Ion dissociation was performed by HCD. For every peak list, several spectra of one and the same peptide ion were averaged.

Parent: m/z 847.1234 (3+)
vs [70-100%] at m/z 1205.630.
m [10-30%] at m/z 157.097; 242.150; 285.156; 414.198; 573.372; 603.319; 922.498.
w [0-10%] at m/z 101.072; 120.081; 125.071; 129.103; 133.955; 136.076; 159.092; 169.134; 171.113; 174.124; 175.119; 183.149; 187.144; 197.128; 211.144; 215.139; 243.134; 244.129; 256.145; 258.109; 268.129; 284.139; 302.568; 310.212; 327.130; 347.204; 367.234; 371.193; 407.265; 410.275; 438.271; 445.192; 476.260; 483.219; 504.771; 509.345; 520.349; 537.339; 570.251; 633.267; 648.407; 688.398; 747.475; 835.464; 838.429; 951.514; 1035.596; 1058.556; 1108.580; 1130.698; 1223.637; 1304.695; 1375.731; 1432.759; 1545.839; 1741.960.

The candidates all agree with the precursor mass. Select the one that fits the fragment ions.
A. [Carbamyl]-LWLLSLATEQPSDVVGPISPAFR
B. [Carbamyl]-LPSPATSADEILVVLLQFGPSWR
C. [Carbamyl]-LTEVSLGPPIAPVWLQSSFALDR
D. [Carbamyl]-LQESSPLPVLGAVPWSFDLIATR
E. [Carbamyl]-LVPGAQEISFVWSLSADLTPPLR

Answer: D

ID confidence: secure
Peak assignments:
101.07 immonium Q
120.08 immonium F
129.10 a1
157.10 b1
159.09 immonium W
169.13 PV-CO internal
171.11 LG internal
175.12 y1
183.15 PL-CO internal
197.13 PV internal
211.14 PL internal
242.15 LGA internal
256.15 PW-CO internal
258.11 QE internal
268.13 b2-NH3
284.14 PW internal
285.16 b2
310.21 LPV internal
347.20 y3
367.23 PVLG internal
407.27 PLPV internal
414.20 b3
438.27 PVLGA internal
483.22 b4-H2O
520.35 PLPVL internal
537.34 PVLGAV internal
570.25 b5-H2O
573.37 y5
603.32 y10++
633.27 PWSFD internal
688.40 y6
835.46 y7
922.50 y8
1108.58 y9
1205.63 y10
1304.70 y11
1375.73 y12
1432.76 y13
1545.84 y14
1741.96 y16